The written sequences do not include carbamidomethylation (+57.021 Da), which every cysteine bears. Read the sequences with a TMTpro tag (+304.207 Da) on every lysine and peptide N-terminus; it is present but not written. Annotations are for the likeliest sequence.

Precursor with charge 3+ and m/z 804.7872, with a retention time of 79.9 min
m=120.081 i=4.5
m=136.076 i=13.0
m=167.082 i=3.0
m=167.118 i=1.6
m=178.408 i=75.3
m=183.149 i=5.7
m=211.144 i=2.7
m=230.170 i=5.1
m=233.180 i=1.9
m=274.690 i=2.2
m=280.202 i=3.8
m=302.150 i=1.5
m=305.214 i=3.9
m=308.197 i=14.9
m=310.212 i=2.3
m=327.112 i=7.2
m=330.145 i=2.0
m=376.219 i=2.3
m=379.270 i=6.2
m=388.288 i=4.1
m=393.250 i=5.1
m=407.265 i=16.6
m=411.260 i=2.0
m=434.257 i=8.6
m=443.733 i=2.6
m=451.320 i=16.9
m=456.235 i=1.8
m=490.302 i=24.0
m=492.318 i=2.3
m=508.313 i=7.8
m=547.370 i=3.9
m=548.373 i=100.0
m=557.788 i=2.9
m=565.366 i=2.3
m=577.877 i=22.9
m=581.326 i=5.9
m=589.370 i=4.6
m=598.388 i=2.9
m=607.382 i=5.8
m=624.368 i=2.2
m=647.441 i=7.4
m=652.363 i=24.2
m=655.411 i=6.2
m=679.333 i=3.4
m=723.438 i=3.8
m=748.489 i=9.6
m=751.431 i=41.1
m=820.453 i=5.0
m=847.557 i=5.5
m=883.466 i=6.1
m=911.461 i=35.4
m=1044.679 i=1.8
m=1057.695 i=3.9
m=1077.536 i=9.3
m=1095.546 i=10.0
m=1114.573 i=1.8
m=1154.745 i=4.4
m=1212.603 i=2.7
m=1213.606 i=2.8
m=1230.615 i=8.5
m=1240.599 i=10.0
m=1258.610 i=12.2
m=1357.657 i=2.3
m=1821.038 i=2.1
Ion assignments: y2 = 548.373 | b4 = 751.431 | b5 = 911.461 | b3 = 652.363 | y8^2 = 577.877 | y1 = 451.320 | PPIV internal = 407.265 | PPI internal = 308.197 | imm Y = 136.076 | b8 = 1258.610 | b7 = 1095.546 | b8-H2O = 1240.599 | y4 = 748.489 | b7-H2O = 1077.536 | b1 = 434.257 | a8 = 1230.615 | PPIVT internal = 508.313 | y3 = 647.441 | a5 = 883.466 | b2 = 581.326 | PPIVTV internal = 607.382 | PI-CO internal = 183.149 | y5 = 847.557 | imm F = 120.081 | y8 = 1154.745 | y7 = 1057.695 | intact tag = 305.214 | a4 = 723.438 | PI internal = 211.144 | PIV internal = 310.212 | a3 = 624.368 | y2^2 = 274.690 | PIVT internal = 411.260
Best candidate: EFAVCPSYPPIVTVPK, confident
PTMs: only the fixed ones
Molecular formula: C101[13C]14H180N20[15N]4O29S
Precursor error: -0.9 ppm
Intensity explained: 69%
Cleavages seen: 13 of 15
Species: Homo sapiens
Measured neutral mass: 2411.340 Da

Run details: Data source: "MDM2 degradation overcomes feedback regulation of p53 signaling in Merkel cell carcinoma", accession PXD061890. Taxon: Homo sapiens. Digested with trypsin. Instrument used: Orbitrap Fusion Lumos. Fragmentation used: HCD.